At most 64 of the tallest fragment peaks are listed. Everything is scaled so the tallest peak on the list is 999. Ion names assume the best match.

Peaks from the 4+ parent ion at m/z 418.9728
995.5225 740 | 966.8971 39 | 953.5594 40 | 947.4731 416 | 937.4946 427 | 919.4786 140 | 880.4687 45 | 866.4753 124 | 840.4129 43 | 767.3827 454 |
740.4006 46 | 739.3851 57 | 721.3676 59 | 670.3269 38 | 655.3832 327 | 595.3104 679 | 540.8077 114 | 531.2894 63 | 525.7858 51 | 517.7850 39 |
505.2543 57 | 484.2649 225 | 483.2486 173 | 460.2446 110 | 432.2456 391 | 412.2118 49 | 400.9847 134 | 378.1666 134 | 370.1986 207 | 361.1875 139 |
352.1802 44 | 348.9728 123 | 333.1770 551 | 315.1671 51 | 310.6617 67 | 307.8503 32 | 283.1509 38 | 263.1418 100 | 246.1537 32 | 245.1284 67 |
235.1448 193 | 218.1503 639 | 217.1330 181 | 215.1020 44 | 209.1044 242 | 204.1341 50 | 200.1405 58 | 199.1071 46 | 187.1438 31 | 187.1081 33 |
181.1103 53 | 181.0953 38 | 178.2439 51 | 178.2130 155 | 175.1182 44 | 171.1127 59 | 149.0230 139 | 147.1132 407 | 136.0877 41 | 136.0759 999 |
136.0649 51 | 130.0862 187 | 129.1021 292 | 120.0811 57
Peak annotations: y1 (147.11), y2 (218.15), y3 (333.18), y4 (432.25), y5 (595.31), b2 (209.10), b6++ (310.66), b7 (767.38), b9++ (483.25), y1-H2O (129.10), y1-NH3 (130.09), y2-H2O (200.14), y3-H2O (315.17), b5-H2O (505.25), b9-H2O (947.47), a2 (181.11), a7 (739.39), int. PT-CO (171.11), int. VD-CO (187.11), int. PT (199.11), int. VD (215.10), int. PF-CO (217.13), int. YV-CO (235.14), int. PF (245.13), int. YV (263.14), int. YVD (378.17), immonium F (120.08), immonium Y (136.08)
What it could be:
1. HAGKEPFPTIYVDAK (0.99)
Modified residues: none | Formula: C78H117N19O22 | Theoretical neutral mass: 1671.8621 Da | Precursor error: +0.0 ppm | Precursor neutral mass: 1671.862 Da | Residues the ladder does not order: H1-A2, G3-P6, P8-T9

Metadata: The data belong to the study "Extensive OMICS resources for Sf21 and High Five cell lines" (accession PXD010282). The study covers Spodoptera frugiperda and Trichoplusia ni. Experimental condition: strain: High Five; material: cells; extract: tryptic peptides, high pH reversed-phase prefractionated; method: MaxQuant Andromeda peak list, HCD FTMS. Digestion was done with trypsin. The peak lists were processed by MaxQuant, which moves fragments of known charge to their 1+ m/z.